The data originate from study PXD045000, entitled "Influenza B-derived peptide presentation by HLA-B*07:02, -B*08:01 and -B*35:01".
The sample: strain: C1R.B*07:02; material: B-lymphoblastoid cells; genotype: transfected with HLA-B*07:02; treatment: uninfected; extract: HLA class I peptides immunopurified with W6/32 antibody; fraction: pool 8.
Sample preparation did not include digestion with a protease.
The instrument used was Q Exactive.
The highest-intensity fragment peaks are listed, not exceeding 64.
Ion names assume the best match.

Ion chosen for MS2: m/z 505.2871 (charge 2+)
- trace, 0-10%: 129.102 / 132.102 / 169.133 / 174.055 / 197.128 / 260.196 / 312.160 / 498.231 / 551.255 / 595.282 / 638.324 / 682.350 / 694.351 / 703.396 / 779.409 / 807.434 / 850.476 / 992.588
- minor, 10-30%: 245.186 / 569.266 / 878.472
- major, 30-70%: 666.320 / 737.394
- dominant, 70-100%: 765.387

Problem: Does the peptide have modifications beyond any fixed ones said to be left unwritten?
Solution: No, none.

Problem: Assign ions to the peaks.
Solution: 132.102: y1, 169.133: int(PV-CO), 197.128: int(PV), 245.186: y2, 498.231: int(PRED), 551.255: b5-H2O, 569.266: b5, 595.282: int(PREDP), 638.324: a6, 666.320: b6, 694.351: int(PREDPV), 737.394: a7, 765.387: b7, 850.476: a8, 878.472: b8

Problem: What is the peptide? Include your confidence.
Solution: APREDPVLL, probability 0.95

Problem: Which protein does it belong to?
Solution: Lysine-specific demethylase 3B (KDM3B, Q7LBC6), residues 99 to 107.

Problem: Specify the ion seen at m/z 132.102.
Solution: Peak m/z 132.102 -> y1: the last residue (L), charge 1+.

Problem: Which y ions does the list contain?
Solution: y1 and y2.

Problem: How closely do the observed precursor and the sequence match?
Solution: The deviation from the calculated m/z of 505.2875 is -0.7 ppm.